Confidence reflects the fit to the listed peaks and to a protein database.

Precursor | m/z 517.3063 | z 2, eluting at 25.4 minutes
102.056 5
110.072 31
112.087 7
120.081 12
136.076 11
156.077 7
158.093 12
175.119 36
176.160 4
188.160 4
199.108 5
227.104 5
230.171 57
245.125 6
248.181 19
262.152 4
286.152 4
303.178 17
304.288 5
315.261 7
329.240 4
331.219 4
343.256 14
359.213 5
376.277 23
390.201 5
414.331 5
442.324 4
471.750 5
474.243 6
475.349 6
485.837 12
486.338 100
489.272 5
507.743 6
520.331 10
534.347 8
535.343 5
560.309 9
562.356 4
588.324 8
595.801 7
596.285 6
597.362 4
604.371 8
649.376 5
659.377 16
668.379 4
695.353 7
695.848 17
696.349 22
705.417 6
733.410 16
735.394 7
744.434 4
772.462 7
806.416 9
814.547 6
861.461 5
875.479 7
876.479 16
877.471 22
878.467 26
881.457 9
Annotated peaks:
175.119,y1+
262.152,y2+
390.201,b1+
489.272,b2+
560.309,b3+
659.377,b4+
772.462,b5+
158.093,y1-NH3+
245.125,y2-NH3+
112.087,imm(R-NH3)
230.171,cleaved tag
Candidate peptides:
1. (+229.16)-C(+57.02)VAVLSR, probability 90%
Modifications: a TMT 6/10/11-plex tag on the N-terminus and carbamidomethylation on C1; Precursor mass error: +2.7 ppm; Species: Rattus norvegicus; Residues whose order the peaks leave open: none

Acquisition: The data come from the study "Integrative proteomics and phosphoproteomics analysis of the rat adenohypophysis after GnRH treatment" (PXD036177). Organism of origin: Rattus norvegicus. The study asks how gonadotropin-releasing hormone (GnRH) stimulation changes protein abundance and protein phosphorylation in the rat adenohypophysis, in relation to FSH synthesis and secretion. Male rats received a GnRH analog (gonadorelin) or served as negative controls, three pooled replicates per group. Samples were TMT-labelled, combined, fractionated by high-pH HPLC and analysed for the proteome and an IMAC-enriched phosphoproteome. Conditions of this sample: material: adenohypophysis; multiplexed conditions: negative control and GnRH (gonadorelin) treated. Cleaved with trypsin. Tandem mass spectra were obtained on Q Exactive HF by means of HCD fragmentation.